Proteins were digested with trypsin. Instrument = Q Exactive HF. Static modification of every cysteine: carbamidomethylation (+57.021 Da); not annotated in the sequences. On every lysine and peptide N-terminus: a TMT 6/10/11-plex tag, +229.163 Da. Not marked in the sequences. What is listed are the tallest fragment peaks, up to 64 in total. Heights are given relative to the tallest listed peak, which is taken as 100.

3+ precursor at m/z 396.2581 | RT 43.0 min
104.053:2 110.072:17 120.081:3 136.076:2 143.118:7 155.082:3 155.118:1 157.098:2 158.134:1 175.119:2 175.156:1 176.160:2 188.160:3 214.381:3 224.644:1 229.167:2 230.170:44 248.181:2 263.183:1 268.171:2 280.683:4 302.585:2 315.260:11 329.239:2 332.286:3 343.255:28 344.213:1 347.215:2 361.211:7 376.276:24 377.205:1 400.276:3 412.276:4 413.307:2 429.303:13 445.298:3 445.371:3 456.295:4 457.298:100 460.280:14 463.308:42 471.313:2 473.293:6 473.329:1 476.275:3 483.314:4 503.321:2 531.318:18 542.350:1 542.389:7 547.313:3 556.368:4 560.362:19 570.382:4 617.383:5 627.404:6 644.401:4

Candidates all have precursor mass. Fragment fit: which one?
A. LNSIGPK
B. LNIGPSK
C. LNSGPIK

Answer: B
How many b and y ions match? 4 for A, 9 for B and 3 for C.

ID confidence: 99%
Labelled peaks:
- 376.276: y1
- 463.308: y2
- 560.362: y3
- 280.683: y3^2+
- 617.383: y4
- 343.255: b1
- 457.298: b2
- 570.382: b3
- 627.404: b4
- 445.298: y2-18
- 542.350: y3-18
- 315.260: a1
- 429.303: a2
- 542.389: a3
- 155.082: GP internal
- 230.170: intact tag